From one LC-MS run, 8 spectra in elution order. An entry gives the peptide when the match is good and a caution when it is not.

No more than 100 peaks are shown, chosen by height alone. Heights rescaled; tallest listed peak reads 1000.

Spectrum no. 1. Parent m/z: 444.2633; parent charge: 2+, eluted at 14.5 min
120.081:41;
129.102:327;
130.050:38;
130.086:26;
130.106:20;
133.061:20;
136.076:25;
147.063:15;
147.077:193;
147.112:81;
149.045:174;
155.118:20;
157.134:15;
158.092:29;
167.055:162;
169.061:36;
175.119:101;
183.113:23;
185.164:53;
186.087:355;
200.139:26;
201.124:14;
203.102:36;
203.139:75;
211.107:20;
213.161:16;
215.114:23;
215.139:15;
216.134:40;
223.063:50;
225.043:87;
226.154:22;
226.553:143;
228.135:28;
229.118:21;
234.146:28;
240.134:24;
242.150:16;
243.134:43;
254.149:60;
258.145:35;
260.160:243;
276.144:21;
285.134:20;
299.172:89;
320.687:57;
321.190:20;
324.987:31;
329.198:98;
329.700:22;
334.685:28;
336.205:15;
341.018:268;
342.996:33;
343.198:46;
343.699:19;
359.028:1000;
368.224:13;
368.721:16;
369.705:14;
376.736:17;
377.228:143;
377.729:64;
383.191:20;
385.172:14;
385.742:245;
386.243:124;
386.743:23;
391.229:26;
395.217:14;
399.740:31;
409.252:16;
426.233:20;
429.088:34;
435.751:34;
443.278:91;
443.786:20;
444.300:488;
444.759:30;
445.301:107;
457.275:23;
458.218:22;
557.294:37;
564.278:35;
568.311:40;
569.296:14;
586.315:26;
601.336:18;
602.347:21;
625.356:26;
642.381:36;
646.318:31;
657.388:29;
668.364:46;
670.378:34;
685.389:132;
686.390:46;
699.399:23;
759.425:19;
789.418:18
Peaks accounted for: no ion series assigned
Likeliest peptide: not identified

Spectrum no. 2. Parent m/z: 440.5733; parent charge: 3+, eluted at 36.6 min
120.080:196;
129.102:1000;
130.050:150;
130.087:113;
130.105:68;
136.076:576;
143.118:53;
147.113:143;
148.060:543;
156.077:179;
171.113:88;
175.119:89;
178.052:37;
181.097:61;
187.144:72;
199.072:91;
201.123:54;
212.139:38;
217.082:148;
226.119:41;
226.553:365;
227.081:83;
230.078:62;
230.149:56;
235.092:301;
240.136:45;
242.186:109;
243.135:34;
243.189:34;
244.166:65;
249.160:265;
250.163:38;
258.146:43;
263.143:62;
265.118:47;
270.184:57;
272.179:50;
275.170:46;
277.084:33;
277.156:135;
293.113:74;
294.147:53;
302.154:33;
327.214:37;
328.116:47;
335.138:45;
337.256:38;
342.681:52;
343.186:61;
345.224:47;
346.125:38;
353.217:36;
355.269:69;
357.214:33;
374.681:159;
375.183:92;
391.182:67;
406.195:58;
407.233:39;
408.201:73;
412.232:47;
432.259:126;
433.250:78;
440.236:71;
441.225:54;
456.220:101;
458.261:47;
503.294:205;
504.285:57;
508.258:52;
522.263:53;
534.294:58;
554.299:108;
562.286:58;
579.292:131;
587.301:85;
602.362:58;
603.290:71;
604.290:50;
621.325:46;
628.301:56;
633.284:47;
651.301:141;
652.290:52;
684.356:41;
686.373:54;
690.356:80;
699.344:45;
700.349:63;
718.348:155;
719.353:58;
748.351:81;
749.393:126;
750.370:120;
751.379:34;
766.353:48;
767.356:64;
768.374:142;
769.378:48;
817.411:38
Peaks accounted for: no ion series assigned
Likeliest peptide: no peptide assigned

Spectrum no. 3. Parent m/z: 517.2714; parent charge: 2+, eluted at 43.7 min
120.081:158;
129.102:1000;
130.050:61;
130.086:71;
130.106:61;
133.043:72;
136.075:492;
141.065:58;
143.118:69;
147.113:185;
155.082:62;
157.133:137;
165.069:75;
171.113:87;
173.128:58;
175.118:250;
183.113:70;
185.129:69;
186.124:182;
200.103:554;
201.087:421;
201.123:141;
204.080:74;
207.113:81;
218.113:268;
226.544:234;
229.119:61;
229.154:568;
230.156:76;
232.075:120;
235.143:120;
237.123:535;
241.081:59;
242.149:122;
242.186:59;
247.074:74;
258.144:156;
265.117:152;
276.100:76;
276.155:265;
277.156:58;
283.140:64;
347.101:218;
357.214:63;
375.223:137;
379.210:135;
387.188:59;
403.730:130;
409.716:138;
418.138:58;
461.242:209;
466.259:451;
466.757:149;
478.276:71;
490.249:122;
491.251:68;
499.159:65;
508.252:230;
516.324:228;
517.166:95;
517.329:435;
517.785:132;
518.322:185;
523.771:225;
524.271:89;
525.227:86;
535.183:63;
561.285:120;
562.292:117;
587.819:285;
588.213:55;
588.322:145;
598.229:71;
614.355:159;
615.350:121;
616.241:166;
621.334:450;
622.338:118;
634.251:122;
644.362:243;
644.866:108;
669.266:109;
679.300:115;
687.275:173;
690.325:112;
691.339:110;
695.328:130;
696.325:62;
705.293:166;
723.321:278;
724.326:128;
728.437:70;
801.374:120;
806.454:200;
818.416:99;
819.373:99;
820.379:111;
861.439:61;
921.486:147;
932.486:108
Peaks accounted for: no ion series assigned
Likeliest peptide: unassigned
Some peaks fit a peptide that may have been co-isolated: KIEVSGLEEADVEK (3+, m/z 515.94): y(1)+ = 147.113, b(2)+ = 242.186, y(2)+ = 276.155, y(3)+ = 375.223, y(4)+ = 490.249, y(5)+ = 561.285, b(6)+ = 614.355, y(7)+ = 819.373

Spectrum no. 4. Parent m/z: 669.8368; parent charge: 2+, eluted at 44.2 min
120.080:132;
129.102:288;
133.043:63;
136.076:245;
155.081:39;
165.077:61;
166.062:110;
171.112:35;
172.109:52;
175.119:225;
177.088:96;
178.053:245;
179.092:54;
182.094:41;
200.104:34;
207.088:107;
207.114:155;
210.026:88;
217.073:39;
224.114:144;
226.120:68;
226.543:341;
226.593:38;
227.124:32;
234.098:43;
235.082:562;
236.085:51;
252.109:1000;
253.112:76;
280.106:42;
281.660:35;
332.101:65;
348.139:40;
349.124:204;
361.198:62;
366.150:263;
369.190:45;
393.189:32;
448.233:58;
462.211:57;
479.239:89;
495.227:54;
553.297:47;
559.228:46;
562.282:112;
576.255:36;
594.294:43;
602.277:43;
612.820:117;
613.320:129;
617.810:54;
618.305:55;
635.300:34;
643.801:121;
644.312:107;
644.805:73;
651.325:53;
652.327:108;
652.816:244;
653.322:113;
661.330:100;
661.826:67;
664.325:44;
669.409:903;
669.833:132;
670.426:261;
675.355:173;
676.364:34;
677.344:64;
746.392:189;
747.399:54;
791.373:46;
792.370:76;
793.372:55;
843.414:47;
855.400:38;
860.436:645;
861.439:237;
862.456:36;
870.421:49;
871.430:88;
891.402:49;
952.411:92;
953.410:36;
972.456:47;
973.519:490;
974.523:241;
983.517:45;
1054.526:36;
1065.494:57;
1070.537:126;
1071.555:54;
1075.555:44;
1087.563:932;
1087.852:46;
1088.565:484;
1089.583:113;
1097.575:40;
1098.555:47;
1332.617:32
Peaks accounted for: no ion series assigned
Likeliest peptide: not identified

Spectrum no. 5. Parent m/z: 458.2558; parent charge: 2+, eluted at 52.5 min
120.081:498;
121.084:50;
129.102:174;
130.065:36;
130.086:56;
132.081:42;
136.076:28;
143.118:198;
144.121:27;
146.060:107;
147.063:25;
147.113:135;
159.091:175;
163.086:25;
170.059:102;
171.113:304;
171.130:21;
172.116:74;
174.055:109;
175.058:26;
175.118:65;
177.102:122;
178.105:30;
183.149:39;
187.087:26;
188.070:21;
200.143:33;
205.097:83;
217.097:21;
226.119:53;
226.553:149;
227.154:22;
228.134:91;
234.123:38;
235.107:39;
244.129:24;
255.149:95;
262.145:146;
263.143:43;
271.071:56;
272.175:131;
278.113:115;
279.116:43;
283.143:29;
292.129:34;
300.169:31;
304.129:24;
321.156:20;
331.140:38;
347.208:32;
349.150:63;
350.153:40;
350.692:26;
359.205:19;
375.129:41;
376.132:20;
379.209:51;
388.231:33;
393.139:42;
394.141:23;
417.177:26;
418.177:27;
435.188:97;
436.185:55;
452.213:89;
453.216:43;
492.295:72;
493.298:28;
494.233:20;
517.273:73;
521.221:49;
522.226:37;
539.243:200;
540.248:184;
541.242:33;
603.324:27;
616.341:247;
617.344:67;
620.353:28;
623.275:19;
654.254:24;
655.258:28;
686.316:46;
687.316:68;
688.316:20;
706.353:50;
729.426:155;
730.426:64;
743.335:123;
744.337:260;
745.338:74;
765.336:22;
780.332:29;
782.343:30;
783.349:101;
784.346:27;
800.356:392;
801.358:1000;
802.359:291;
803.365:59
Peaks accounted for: y(1)+ +R = 175.118, y(3)+ +NV = 388.231, y(4)+ +E = 517.273, y(5)+ +V = 616.341, b(2)+ +[Acetyl]-RT = 300.169, b(2)-NH3+ = 283.143, a(2)+ = 272.175, y(5)+ M+1 = 617.344
Likeliest peptide: [Acetyl]-RTVENVR [speculative, 30%]

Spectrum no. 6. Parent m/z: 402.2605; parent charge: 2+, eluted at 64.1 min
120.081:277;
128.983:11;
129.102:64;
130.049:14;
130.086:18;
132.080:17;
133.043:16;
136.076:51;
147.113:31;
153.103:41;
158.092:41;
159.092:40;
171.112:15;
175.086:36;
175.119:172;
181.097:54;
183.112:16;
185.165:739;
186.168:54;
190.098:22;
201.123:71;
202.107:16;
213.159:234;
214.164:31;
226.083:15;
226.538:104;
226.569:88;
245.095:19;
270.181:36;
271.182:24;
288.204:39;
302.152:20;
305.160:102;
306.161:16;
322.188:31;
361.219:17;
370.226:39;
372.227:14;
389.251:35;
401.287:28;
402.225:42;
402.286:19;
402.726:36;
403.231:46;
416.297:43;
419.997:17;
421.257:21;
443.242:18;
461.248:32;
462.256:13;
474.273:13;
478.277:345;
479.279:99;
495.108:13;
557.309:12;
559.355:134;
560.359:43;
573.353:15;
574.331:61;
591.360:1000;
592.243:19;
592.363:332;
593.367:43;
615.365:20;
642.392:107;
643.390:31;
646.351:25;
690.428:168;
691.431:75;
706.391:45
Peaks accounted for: y(1)+ +R = 175.119, y(2)+ +F = 322.188, y(3)+ +V = 421.257, y(4)+ +G = 478.277, y(5)+ +I = 591.360, y(6)+ +V = 690.428, b(2)+ +IV = 213.159, y(1)-NH3+ = 158.092, y(2)-NH3+ = 305.160, y(4)-NH3+ = 461.248, y(5)-NH3+ = 574.331, a(2)+ = 185.165, IG internal = 171.112, VIG internal = 270.181, immonium F = 120.081, a(2)+ M+1 = 186.168, b(2)+ M+1 = 214.164, y(2)-NH3+ M+1 = 306.161, y(4)-NH3+ M+1 = 462.256, y(4)+ M+1 = 479.279, y(5)+ M+1 = 592.363, y(5)+ M+2 = 593.367, y(6)+ M+1 = 691.431
Likeliest peptide: IVIGVFR [good, 95%]
Formula: C39H66N10O8
Precursor error: -0.1 ppm
Species: Fervidobacterium pennivorans

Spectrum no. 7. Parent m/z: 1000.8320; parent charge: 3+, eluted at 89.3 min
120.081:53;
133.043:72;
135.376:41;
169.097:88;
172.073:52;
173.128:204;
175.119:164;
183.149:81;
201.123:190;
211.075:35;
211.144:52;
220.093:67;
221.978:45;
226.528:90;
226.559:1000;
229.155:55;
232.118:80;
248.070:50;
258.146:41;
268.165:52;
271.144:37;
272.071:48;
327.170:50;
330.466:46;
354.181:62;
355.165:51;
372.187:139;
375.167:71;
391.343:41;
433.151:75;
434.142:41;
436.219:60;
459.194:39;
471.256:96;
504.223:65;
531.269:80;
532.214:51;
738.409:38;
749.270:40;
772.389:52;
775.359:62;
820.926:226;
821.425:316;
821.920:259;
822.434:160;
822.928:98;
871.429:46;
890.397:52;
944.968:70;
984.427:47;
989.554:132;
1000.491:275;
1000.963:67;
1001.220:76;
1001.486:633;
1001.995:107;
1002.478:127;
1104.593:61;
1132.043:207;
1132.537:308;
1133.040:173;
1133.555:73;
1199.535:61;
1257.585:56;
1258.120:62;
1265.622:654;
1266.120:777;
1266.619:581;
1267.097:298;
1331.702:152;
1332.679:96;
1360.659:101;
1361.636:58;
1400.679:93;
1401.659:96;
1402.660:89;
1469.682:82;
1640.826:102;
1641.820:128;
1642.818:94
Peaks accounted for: no ion series assigned
Likeliest peptide: no peptide assigned

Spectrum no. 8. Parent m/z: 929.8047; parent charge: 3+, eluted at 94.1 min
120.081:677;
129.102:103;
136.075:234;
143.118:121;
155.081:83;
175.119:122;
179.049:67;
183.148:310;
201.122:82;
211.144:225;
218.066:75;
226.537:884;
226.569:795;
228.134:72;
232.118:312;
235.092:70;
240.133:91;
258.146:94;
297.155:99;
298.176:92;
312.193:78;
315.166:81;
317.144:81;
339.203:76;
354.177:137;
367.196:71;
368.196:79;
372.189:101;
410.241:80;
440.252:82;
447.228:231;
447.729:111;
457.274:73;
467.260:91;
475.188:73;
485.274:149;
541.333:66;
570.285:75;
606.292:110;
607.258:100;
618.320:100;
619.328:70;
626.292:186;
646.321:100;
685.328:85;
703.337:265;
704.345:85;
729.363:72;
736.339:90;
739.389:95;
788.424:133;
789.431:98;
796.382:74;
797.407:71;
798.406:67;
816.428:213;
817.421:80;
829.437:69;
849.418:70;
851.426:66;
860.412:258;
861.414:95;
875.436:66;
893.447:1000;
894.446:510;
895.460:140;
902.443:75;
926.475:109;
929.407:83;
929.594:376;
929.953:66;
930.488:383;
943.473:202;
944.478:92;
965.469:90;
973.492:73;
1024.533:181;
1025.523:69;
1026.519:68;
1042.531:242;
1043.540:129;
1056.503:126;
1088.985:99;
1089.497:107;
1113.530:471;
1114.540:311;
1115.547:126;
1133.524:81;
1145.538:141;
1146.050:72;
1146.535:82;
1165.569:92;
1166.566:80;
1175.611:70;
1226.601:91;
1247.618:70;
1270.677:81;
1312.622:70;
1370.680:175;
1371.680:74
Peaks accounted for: no ion series assigned
Likeliest peptide: unknown

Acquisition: The specimen is from Fervidobacterium pennivorans DSM 9078. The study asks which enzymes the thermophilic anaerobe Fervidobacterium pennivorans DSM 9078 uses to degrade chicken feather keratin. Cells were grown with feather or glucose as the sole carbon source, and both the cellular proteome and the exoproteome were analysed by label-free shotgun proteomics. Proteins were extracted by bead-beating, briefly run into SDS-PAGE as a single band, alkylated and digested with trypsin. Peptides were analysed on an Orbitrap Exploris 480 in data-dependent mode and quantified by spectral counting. Experimental condition: strain: DSM 9078; genome: CP003260. The proteins underwent trypsin digestion. Instrument for these spectra: Orbitrap Exploris 480.